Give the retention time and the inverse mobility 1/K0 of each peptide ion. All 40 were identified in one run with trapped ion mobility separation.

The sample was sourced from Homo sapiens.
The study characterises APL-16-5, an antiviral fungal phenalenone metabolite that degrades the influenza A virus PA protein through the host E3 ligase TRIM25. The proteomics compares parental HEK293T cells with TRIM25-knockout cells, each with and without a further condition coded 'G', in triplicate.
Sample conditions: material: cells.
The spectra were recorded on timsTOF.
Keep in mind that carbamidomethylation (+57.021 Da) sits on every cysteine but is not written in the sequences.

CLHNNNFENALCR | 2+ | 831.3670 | 25.8 min | 1.072
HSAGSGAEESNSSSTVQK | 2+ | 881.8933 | 6.8 min | 1.079
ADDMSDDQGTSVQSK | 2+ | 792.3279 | 8.7 min | 1.026
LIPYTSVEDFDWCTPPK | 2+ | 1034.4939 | 72.8 min | 1.190
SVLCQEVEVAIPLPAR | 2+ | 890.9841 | 70.2 min | 1.113
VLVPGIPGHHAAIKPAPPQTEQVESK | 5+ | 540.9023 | 32.7 min | 0.896
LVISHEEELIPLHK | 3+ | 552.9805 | 43.0 min | 0.866
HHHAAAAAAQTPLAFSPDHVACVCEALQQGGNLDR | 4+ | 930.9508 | 52.0 min | 1.143
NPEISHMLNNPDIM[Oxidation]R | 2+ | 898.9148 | 36.6 min | 1.129
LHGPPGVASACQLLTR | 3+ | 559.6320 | 43.6 min | 0.800
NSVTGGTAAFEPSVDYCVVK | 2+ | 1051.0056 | 52.4 min | 1.187
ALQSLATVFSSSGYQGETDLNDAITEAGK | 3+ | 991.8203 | 78.4 min | 1.092
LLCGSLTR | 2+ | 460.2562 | 24.5 min | 0.823
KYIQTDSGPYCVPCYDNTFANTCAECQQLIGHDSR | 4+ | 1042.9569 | 52.8 min | 0.962
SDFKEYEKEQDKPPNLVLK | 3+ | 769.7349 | 31.5 min | 0.992
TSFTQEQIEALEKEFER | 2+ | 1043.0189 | 70.6 min | 1.219
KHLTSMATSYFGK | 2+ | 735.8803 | 23.4 min | 1.032
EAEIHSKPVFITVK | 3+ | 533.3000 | 29.7 min | 0.795
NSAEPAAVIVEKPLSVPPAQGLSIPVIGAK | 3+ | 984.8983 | 76.8 min | 1.057
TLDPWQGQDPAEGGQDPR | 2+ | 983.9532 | 39.4 min | 1.129
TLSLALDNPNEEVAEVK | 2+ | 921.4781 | 54.5 min | 1.179
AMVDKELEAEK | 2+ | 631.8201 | 16.0 min | 0.956
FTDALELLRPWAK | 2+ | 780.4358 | 73.8 min | 1.107
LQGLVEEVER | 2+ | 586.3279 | 36.5 min | 0.940
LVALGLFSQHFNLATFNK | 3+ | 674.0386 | 79.9 min | 0.937
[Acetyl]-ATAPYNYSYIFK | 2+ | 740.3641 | 73.5 min | 1.068
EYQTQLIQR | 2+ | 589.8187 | 24.0 min | 0.933
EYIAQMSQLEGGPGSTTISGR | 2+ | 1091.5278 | 49.5 min | 1.231
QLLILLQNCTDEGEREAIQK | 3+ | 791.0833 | 56.6 min | 1.004
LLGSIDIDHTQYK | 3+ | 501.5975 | 39.7 min | 0.777
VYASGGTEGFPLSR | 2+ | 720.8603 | 39.4 min | 1.009
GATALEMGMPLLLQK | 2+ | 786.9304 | 76.6 min | 1.057
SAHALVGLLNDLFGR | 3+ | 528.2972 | 82.3 min | 0.807
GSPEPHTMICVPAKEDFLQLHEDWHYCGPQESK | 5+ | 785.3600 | 55.1 min | 0.989
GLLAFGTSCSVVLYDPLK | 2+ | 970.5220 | 82.4 min | 1.220
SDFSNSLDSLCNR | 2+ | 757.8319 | 41.7 min | 1.015
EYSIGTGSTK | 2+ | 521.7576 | 14.2 min | 0.862
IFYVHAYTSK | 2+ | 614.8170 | 28.4 min | 0.942
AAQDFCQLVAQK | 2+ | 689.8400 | 38.1 min | 0.987
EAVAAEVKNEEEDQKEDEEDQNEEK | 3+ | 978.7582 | 14.8 min | 1.047